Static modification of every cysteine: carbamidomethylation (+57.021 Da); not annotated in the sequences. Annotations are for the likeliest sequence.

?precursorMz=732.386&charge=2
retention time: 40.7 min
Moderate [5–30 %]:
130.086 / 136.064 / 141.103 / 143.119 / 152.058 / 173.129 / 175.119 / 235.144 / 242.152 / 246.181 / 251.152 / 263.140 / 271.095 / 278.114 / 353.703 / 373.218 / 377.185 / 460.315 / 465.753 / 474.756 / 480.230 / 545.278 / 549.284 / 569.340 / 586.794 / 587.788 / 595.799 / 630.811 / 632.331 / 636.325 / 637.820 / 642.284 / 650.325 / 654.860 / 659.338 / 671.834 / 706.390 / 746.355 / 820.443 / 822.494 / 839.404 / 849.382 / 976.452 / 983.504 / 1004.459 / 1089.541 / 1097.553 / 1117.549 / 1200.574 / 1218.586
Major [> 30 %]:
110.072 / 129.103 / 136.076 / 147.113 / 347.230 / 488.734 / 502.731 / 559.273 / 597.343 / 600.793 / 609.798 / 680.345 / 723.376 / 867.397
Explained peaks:
147.113: y1 +K
246.181: y2 +V
347.230: y3 +T
460.315: y4 +L
822.494: y8
597.343: y11++ +SQR
654.860: y12++ +D
271.095: b2 +[Delta:H(2)C(2)]-ED
642.284: b5 +SQR
867.397: b8 +PGA
1004.459: b9 +H
502.731: b9++
1117.549: b10 +L
559.273: b10++
1218.586: b11 +T
609.798: b11++
659.338: b12++ +V
129.103: y1-H2O
130.086: y1-NH3
849.382: b8-H2O
1200.574: b11-H2O
600.793: b11-H2O++
650.325: b12-H2O++
839.404: a8
1089.541: a10
723.376: parent-H2O++
251.152: int(HL)
110.072: imm(H)
Likeliest peptide: [Delta:H(2)C(2)]-EDSQRPGAHLTVK 0.85
Calculated mass: 1462.7528 Da; Share of listed intensity explained: 60%; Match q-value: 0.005; Observed mass: 1462.757 Da; Residues whose order the peaks leave open: S3-R5, P6-A8

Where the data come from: Organisms in this study: Escherichia coli and Homo sapiens. Recorded for this sample: strain: HEK-293; material: cells; method: Q Exactive, data-dependent HCD, unlabeled. Digestion protease: trypsin. Fragment ions were generated by HCD.